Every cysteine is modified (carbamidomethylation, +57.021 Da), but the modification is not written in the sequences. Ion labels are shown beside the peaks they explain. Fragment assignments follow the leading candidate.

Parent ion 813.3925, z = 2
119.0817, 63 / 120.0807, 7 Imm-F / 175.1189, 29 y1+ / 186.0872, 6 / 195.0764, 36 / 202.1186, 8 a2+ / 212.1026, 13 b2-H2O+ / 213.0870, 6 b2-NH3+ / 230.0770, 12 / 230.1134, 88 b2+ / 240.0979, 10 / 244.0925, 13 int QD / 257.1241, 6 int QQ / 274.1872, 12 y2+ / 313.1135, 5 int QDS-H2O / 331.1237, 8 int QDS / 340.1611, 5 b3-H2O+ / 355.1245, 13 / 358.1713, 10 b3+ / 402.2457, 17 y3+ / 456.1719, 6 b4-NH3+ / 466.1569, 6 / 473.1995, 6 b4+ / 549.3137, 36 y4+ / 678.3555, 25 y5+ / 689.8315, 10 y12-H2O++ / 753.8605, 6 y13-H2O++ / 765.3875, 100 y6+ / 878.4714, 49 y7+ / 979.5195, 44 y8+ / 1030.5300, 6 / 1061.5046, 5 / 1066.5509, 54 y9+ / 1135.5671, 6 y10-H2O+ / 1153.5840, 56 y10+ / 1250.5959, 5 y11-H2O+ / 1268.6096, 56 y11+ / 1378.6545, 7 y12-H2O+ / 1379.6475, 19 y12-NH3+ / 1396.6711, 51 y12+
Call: TQQDSSTLSEFQVR, probability 99%
Chemical formula: C67H108N20O27; Calculated mass: 1624.7693 Da; Mass error: +0.7 ppm; Matched intensity: 83%; Bonds covered: 12 of 13; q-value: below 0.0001; Order not shown by the fragments: T1-Q2

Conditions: Sample species: Dicentrarchus labrax. Experimental condition: material: liver; time: 85 days of feeding. The enzyme used for digestion was trypsin. Instrument of acquisition: Q Exactive.